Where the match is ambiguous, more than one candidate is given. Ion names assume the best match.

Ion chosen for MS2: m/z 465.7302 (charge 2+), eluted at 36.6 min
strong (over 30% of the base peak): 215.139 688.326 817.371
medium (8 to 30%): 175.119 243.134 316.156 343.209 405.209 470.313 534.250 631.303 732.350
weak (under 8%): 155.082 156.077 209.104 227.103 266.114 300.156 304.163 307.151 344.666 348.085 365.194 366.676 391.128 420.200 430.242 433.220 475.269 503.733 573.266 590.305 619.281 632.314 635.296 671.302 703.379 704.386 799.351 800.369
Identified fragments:
| m/z | ion |
|---|---|
| 175.119 | y1 +R |
| 304.163 | y2 +E |
| 405.209 | y3 +T |
| 534.250 | y4 +E |
| 631.303 | y5 +P |
| 316.156 | y5++ |
| 688.326 | y6 +G |
| 344.666 | y6++ |
| 817.371 | y7 +E |
| 243.134 | b2 +IE |
| 300.156 | b3 +G |
| 307.151 | y5-H2O++ |
| 671.302 | y6-NH3 |
| 799.351 | y7-H2O |
| 215.139 | a2 |
| 155.082 | GP internal |
| 227.103 | PE internal |
Leading candidate: IEGPETER
Match confidence: secure
Modifications: none
Monoisotopic mass: 929.4454 Da
Error: +0.5 ppm
Explained intensity: 75%
Bonds covered: 7 of 7
Protein: Glucose/Sorbosone dehydrogenase domain-containing protein (SPO1940, Q5LS30)
Residues: 334-341
Precursor neutral mass: 929.446 Da
Residues the ladder does not order: none

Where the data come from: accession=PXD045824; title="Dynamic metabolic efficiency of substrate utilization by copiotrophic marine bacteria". Organisms in this study: Alteromonas macleodii and Ruegeria pomeroyi DSS-3. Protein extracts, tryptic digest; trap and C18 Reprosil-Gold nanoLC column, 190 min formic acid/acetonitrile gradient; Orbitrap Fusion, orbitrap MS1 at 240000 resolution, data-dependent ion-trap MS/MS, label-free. The sample: strain: DSS-3; material: cells; medium: acetate. Proteins were cut into peptides with trypsin. Spectra were acquired on Orbitrap Fusion.